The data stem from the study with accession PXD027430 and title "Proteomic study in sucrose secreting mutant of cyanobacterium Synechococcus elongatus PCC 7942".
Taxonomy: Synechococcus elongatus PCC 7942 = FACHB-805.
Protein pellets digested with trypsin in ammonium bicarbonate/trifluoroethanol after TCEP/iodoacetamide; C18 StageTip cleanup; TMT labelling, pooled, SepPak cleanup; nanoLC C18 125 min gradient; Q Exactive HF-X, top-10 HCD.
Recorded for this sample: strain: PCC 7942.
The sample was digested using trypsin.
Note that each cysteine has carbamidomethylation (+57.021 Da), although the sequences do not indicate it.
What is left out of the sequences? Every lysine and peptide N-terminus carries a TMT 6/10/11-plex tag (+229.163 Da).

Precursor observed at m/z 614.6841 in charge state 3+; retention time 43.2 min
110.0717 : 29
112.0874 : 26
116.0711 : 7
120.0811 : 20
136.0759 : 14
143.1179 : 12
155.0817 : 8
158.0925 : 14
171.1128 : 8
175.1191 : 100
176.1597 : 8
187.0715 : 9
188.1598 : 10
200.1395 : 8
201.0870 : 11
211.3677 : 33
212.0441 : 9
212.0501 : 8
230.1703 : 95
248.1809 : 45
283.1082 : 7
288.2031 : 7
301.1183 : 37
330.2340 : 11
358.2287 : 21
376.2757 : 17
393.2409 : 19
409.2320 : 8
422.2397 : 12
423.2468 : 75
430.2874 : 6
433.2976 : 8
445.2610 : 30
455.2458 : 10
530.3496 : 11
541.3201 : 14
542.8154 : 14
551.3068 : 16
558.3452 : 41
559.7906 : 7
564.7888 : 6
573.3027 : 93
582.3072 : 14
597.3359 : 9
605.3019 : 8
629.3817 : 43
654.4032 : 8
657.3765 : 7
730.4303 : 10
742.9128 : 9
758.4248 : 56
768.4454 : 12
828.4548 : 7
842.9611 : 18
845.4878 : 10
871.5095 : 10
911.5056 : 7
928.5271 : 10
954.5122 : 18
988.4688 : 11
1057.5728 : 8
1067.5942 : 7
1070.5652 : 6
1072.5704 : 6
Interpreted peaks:
175.1191: y1 +R
430.2874: y3 +VR
393.2409: y6^2 +NIQ
542.8154: y9^2 +LGE
742.9128: y13^2
358.2287: b1 +Q
445.2610: b2 +S
558.3452: b3 +I
629.3817: b4 +A
758.4248: b5 +E
871.5095: b6 +L
928.5271: b7 +G
1057.5728: b8 +E
158.0925: y1-NH3
654.4032: y5-NH3
768.4454: y6-NH3
954.5122: y8-NH3
1067.5942: y9-NH3
541.3201: b3-NH3
911.5056: b7-NH3
330.2340: a1
530.3496: a3
730.4303: a5
112.0874: Imm-R-NH3
230.1703: whole tag
Leading candidate: QSIAELGENIQVRR - 0.99
Formula: C75[13C]4H137N24[15N]O25
Error: -0.9 ppm
Explained intensity: 49%
Bond coverage: 10 of 13
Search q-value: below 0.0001
Protein: Elongation factor Ts (tsf, Q31K58)
Species: Synechococcus elongatus